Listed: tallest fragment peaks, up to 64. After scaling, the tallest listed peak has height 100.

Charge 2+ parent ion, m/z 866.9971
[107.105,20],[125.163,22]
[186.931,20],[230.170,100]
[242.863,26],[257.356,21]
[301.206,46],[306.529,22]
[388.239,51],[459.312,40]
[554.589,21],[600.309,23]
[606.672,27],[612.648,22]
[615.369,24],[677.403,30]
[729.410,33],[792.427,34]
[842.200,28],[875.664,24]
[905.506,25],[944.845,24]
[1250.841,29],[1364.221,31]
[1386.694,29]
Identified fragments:
677.40: y4
792.43: y5 +D
905.51: y6 +L
301.21: b1 +(+229.16)-A
388.24: b2 +S
615.37: b4 +VQ
729.41: b5 +N
459.31: a3
230.17: intact tag
What it could be:
#1 (+229.16)-ASVQNVLDEATK(+229.16) (confidence 99%)
Elemental formula: C69[13C]8H131N17[15N]2O25
Calculated mass: 1731.9773 Da
Cleavages seen: 7 of 11
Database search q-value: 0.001
Order not fixed by the main ion series: V3-Q4, E9-K12

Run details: The sample analysed here came from Oryctolagus cuniculus. Recorded for this sample: strain: New Zealand White; material: left ventricular myocardium; tmt channels: daunorubicin-treated and saline control, 3 animals each. Protease for the digest: trypsin. The spectra come from Q Exactive, and fragmentation was by HCD.